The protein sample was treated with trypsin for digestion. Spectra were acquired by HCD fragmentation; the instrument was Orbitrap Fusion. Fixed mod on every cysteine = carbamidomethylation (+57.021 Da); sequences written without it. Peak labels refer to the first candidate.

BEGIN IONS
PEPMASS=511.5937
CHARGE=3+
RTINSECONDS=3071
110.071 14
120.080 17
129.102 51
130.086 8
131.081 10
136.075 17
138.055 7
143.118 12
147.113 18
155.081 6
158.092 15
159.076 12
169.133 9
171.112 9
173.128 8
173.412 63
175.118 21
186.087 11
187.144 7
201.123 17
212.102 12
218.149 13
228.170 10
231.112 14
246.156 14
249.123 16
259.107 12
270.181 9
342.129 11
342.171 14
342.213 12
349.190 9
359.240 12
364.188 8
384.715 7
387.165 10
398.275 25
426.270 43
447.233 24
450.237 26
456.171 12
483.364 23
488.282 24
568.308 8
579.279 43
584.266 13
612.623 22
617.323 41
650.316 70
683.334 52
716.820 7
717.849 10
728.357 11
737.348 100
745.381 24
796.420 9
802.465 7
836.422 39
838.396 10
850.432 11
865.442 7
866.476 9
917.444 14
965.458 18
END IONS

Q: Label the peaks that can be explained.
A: 147.113 = y1 +K, 218.149 = y2 +A, 349.190 = y3 +M, 450.237 = y4 +T, 579.279 = y5 +E, 650.316 = y6 +A, 737.348 = y7 +S, 850.432 = y8 +L, 965.458 = y9 +D, 228.170 = b2 +VK, 342.213 = b3 +N, 568.308 = b5 +PE, 683.334 = b6 +D, 342.171 = b6^2, 796.420 = b7 +L, 129.102 = y1-H2O, 130.086 = y1-NH3, 201.123 = y2-NH3, 865.442 = b8-H2O, 342.129 = int. PED, 456.171 = int. NPED

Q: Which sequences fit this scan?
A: VKNPEDLSAETMAK, high

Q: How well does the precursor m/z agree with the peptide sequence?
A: Theoretical m/z 511.5923; mass error +2.6 ppm.

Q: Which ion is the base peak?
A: The m/z 737.348 peak is y7, meaning the last 7 residues (SAETMAK), charge 1+.

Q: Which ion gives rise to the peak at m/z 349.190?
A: Identity of m/z 349.190: y3 - the last 3 residues (MAK), charge 1+.